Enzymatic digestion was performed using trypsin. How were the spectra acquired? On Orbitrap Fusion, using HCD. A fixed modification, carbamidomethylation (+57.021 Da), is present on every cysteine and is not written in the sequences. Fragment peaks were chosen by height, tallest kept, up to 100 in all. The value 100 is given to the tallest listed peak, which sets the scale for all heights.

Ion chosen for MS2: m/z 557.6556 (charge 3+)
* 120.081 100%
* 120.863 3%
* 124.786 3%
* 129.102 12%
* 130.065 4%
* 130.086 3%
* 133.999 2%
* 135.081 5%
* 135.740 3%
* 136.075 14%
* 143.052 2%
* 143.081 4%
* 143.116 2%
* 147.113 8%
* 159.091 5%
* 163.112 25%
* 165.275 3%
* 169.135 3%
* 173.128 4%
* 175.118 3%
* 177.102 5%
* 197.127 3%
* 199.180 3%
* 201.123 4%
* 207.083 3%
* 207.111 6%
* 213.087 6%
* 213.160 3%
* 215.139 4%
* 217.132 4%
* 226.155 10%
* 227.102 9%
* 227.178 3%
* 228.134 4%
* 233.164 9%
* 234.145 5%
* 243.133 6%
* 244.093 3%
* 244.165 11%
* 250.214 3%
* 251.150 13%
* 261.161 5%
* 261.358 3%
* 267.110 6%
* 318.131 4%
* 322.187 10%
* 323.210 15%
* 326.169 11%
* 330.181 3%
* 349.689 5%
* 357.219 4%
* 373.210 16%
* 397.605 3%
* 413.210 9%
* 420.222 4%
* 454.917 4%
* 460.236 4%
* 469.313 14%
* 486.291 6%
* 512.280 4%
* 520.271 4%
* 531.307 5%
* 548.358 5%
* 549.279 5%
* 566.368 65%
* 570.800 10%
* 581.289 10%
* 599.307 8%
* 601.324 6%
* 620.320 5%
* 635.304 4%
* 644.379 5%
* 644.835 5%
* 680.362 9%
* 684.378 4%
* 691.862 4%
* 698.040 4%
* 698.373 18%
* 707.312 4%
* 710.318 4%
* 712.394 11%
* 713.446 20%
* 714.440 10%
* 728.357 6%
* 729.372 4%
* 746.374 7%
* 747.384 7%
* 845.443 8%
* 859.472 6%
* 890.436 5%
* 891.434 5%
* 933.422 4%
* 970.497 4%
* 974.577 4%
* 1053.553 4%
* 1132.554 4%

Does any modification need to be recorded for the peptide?
Negative.

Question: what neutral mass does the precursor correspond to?
1669.945 Da, which is the difference m/z − 1.00728 multiplied by 3.

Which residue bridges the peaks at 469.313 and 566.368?
The peaks are 97.055 apart, matching proline (P) with residue mass 97.053.

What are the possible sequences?
VPEVSSVFIFPPKPK (98%)

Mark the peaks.
- imm. F, 120.081
- y1-H2O, 129.102
- y1-NH3, 130.086
- y1, 147.113
- a2, 169.135
- b2, 197.127
- y2-H2O, 226.155
- y2, 244.165
- PPK internal, 323.210
- b3, 326.169
- y6++, 357.219
- VSSV internal, 373.210
- y4, 469.313
- b5, 512.280
- y5, 566.368
- b6-H2O, 581.289
- b6, 599.307
- b7-H2O, 680.362
- b7, 698.373
- y6, 713.446
- b8, 845.443

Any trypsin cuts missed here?
Zero.

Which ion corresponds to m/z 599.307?
m/z: 599.307 | Ion: b6 | Description: the first 6 residues (VPEVSS), charge 1+

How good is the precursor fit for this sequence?
Theoretical m/z 557.6554; mass error +0.4 ppm.

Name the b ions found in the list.
b2, b3, b5, b6, b7 and b8.